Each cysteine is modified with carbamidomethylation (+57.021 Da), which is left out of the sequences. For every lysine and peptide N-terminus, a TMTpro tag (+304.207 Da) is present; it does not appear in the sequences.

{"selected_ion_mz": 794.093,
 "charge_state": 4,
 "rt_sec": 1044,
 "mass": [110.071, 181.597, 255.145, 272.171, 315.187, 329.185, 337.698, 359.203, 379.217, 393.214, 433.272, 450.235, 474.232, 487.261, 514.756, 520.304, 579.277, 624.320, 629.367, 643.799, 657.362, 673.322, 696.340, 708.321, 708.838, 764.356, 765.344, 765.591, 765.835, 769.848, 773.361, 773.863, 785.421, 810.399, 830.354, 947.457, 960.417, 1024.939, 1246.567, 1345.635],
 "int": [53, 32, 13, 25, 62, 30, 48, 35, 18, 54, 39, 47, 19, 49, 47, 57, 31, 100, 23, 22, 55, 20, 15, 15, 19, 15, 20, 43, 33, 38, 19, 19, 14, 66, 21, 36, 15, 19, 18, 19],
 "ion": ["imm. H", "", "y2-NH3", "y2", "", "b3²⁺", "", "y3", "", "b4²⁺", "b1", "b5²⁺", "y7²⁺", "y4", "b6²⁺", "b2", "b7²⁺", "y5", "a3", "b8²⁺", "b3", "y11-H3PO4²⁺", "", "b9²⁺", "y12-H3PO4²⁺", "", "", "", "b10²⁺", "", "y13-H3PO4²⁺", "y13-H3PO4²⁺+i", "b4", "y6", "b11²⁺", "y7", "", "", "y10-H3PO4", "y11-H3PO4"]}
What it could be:
1. QSHQNEEEEDEAVS[+79.9663]TEHWHQSPR (prob. 65%)
2. QSHQNEEEEDEAVST[+79.9663]EHWHQSPR (prob. 30%)

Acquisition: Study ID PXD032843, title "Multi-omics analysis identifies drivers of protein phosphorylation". Source organism: Mus musculus. Protease used: trypsin. For these spectra the fragmentation method was HCD.